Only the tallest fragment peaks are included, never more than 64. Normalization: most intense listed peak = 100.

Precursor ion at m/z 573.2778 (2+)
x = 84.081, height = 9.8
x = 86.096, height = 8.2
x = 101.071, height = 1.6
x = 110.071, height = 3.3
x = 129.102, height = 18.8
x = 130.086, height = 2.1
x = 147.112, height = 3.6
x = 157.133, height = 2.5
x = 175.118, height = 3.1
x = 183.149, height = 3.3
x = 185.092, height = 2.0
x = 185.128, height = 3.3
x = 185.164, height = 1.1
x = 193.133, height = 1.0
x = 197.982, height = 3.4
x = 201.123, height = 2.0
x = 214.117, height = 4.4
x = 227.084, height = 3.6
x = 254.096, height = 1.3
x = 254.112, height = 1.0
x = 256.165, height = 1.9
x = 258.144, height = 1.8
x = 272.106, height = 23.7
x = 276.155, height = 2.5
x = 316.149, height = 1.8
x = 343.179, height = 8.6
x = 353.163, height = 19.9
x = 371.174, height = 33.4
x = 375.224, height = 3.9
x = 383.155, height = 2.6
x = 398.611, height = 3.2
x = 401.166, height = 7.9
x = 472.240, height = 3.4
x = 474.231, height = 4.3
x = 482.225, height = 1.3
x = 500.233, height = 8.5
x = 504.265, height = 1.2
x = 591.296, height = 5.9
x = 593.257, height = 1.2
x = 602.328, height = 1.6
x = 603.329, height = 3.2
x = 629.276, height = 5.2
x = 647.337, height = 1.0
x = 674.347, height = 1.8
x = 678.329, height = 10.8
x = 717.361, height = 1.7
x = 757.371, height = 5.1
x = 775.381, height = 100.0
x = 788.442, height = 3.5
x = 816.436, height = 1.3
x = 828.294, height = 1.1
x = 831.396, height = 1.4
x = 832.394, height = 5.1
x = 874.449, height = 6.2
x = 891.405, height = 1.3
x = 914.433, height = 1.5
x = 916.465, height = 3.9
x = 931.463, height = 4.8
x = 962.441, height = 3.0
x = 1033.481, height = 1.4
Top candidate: C[+39.9949]KVPSSEVEK (prob. 75%)
Observed mass: 1144.541 Da
Assignments: {"imm K-NH3": 84.081, "y1-H2O": 129.102, "y1-NH3": 130.086, "y1": 147.112, "int(PS)": 185.092, "b2-H2O": 254.096, "y2-H2O": 258.144, "b2": 272.106, "y2": 276.155, "int(SEV)": 316.149, "a3": 343.179, "b3-H2O": 353.163, "b3": 371.174, "y3": 375.224, "int(PSSE)": 401.166, "int(PSSEV)": 500.233, "y4": 504.265, "y5": 591.296, "int(PSSEVE)": 629.276, "y6": 678.329, "y7-H2O": 757.371, "y7": 775.381, "y8": 874.449}

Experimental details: Origin (species): Schistosoma mansoni. Experimental condition: material: esophageal fragment of adult worm; time: adult, 45 days after mouse infection. Proteolysis: trypsin. Mass spectrometer used: Q Exactive HF.